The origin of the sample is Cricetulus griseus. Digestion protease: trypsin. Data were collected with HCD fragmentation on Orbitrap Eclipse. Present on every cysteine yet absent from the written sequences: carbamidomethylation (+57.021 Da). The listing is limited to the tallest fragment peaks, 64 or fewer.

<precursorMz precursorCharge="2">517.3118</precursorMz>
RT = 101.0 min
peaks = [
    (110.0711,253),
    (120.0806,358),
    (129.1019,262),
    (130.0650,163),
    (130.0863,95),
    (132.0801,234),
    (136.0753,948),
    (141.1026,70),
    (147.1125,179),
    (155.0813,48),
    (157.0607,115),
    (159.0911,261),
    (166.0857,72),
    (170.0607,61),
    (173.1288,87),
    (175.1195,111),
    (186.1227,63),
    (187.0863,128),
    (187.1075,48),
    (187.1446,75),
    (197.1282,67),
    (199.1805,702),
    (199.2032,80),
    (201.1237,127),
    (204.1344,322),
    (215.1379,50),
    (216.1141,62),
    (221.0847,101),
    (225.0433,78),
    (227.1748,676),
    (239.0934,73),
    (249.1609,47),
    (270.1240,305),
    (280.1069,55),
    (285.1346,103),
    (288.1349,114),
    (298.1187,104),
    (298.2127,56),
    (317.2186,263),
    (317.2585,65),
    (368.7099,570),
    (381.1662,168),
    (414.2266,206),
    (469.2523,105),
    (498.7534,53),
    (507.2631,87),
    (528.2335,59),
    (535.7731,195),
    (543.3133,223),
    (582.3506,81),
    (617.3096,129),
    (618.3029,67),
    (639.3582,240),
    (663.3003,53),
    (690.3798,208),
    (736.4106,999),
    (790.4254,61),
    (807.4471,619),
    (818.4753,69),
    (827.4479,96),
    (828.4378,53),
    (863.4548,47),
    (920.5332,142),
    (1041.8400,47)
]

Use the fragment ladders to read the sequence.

Precursor m/z = 517.3118, charge = 2+, neutral mass = 1032.609 Da.

Series: y; read from: C-terminus; start: water plus a proton (19.018):
y1 175.1195: +156.1017 = R
y3 469.2523: +294.1328 = perhaps F + F
y5 639.3582: +170.1059 = maybe A + V, or G + L/I; order not shown
y6 736.4106: +97.0524 = P
y7 807.4471: +71.0365 = A
y8 920.5332: +113.0861 = L/I
Subtracting the last y ion from MH+: 113.08 = L/I

The b ions, taken from the N-terminus, build up from a proton (1.007):
b2 227.1748: +226.1675 = perhaps L/I + L/I
b3 298.2127: +71.0379 = A

Together the steps give LLAP{170.1059}{294.1328}R, with each open stretch written as its mass. L is written for L/I.

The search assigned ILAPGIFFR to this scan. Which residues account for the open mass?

GI weighs 170.106, for the gap of 170.1059.
FF weighs 294.137, for the gap of 294.1328.
Calculated mass 1032.612 Da; observed 1032.609 Da.

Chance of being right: 0.99
Peak assignments:
120.0806 → Imm-F
155.0813 → int PG
175.1195 → y1
199.1805 → a2
227.1748 → b2
298.2127 → b3
368.7099 → y6++
469.2523 → y3
639.3582 → y5
736.4106 → y6
790.4254 → y7-NH3
807.4471 → y7
920.5332 → y8